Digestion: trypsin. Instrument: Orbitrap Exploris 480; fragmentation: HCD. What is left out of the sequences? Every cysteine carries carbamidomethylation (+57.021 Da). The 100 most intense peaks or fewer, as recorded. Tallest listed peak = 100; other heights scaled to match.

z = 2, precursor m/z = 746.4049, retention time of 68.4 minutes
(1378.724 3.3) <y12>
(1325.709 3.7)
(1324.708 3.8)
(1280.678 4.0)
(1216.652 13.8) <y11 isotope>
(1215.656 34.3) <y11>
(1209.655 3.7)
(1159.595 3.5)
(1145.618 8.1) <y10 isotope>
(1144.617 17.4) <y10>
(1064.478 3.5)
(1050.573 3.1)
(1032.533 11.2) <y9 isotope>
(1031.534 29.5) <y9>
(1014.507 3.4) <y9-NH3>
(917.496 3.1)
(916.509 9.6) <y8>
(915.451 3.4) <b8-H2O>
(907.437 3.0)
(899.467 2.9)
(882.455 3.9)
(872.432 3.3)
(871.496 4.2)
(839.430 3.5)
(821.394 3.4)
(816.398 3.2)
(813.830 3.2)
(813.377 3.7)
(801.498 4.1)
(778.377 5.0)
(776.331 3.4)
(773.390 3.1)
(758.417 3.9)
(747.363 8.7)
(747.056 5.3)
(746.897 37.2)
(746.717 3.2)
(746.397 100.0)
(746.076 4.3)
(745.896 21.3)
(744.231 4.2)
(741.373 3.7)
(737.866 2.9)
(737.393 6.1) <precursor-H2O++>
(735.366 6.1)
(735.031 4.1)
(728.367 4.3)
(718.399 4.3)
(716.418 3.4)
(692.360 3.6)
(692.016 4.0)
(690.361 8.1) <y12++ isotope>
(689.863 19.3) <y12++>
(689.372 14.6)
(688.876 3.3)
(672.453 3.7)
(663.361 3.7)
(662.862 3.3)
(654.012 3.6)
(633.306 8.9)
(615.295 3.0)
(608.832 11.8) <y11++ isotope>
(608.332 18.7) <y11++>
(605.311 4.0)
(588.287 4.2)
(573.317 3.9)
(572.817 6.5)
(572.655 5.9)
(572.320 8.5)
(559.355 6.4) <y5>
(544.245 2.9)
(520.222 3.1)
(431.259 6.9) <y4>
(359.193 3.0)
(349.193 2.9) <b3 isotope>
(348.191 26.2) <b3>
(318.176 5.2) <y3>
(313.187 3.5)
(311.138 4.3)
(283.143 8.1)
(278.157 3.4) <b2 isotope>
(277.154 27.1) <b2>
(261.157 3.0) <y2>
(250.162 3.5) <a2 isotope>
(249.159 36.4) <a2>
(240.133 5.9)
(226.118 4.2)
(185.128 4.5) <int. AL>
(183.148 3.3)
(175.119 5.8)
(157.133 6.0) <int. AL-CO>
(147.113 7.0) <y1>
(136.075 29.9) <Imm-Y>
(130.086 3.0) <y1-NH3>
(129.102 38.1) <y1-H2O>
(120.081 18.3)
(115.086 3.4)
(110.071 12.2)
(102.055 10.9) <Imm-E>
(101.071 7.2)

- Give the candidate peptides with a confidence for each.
  LYALDDELKLGNK
Probability: 99%

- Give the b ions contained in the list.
  b2 and b3.

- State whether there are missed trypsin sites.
  1 (after K9).